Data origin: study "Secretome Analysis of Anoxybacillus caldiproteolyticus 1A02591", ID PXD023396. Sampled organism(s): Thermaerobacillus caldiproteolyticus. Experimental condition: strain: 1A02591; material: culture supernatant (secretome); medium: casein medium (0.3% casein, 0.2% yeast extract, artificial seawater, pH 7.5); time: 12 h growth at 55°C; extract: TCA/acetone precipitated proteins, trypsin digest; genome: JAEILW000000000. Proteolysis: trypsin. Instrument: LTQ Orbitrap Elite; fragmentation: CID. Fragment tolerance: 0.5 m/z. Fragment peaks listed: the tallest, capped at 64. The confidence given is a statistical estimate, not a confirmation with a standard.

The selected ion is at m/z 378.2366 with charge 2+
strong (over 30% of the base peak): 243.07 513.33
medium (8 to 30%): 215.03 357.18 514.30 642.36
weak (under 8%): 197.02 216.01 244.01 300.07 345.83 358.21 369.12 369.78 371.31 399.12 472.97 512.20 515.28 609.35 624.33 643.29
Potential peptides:
1. IEGVPLK - 99%
PTMs: none; Mass error: -0.3 ppm; Protein match: Flavin reductase (DIM6/NTAB) family NADH-FMN oxidoreductase RutF (HNR31_000902, A0A7V9Z500); Taxon: Thermaerobacillus caldiproteolyticus; Order not fixed by the main ion series: G3-V4, P5-L6
Peak annotations: 215.03 a2, 243.07 b2, 357.18 y3, 358.21 y3 isotope, 369.12 parent-H2O++, 399.12 b4, 513.33 y5, 514.30 y5 isotope, 609.35 b6, 642.36 y6, 643.29 y6 isotope